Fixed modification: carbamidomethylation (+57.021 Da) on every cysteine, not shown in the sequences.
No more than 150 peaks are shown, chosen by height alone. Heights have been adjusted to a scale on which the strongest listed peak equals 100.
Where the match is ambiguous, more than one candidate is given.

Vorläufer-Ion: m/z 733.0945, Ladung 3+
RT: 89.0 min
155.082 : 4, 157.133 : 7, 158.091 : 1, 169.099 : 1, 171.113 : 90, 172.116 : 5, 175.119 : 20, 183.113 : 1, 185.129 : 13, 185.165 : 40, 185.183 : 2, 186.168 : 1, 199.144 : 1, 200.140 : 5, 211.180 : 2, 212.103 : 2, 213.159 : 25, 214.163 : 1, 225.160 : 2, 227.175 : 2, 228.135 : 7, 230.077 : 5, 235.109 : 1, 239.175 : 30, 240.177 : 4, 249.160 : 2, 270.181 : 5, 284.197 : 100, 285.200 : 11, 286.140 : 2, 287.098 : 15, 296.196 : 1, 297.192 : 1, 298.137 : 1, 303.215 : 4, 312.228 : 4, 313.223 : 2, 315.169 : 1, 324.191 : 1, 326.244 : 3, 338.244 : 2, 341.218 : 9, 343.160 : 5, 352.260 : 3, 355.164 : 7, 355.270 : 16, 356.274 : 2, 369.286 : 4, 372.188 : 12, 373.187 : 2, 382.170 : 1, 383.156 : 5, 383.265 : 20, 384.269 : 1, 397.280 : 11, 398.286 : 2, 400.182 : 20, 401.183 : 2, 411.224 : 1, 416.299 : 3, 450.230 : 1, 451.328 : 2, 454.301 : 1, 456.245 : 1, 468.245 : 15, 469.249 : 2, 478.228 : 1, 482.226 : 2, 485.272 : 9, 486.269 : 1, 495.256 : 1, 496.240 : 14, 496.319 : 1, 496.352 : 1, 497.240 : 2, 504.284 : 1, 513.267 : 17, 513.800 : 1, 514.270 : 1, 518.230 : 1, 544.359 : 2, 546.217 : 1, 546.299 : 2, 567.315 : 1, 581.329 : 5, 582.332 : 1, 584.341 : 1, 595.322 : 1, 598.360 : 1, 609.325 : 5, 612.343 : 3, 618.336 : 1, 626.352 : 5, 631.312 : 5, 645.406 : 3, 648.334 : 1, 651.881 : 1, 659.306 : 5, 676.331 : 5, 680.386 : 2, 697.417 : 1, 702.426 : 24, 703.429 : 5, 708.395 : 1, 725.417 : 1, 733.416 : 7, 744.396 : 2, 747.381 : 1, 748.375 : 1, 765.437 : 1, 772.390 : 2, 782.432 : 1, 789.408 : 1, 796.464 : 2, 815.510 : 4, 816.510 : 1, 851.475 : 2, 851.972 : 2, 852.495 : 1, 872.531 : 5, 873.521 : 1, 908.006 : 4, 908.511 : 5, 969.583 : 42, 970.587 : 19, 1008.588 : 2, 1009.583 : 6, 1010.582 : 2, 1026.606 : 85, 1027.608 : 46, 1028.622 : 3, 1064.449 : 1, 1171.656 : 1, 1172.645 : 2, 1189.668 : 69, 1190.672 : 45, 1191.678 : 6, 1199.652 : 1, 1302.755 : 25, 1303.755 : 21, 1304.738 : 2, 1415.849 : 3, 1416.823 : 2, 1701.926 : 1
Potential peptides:
- VALVLGDNLLYGPGLGTQLKR [almost certain]
Calculated mass: 2196.2630 Da; Matched intensity: 78%; Backbone bonds with an ion: 18 of 20; Precursor neutral mass: 2196.262 Da
Labelled peaks:
internal GP 155.082
internal AL-CO 157.133
y1-NH3 158.091
b2 171.113
b2 13C 172.116
y1 175.119
internal AL 185.129
internal LV-CO 185.165
internal LV-CO 13C 186.168
y3-NH3²⁺ 200.140
internal GPG 212.103
internal LV 213.159
internal LV 13C 214.163
internal LL 227.175
internal NL 228.135
internal DN 230.077
internal VLG 270.181
b3 284.197
b3 13C 285.200
internal LGD 286.140
internal GDN 287.098
y2 303.215
internal LVL 326.244
internal NLL 341.218
internal DNL 343.160
a4 355.270
a4 13C 356.274
b4 383.265
b4 13C 384.269
internal ALVL 397.280
y3-H2O 398.286
internal LGDN 400.182
internal LGDN 13C 401.183
y3 416.299
internal DNLL 456.245
b5 496.352
internal NLLY 504.284
y4 544.359
y5 645.406
y12²⁺ 651.881
y6 702.426
y6 13C 703.429
y14²⁺ 765.437
y7 815.510
y7 13C 816.510
y16²⁺ 851.475
y16²⁺ 13C 851.972
y8 872.531
y17²⁺ 908.006
y17²⁺ 13C 908.511
y9 969.583
y9 13C 970.587
y10-H2O 1008.588
y10-NH3 1009.583
y10-NH3 13C 1010.582
y10 1026.606
y10 13C 1027.608
y11-NH3 1172.645
y11 1189.668
y11 13C 1190.672
y11 13C2 1191.678
y12 1302.755
y12 13C 1303.755
y13 1415.849
y16 1701.926

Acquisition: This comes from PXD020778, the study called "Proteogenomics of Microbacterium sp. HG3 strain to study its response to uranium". Sample organism: Microbacterium sp. Recorded for this sample: strain: HG3. Protease used: trypsin. Data acquired on Q Exactive HF.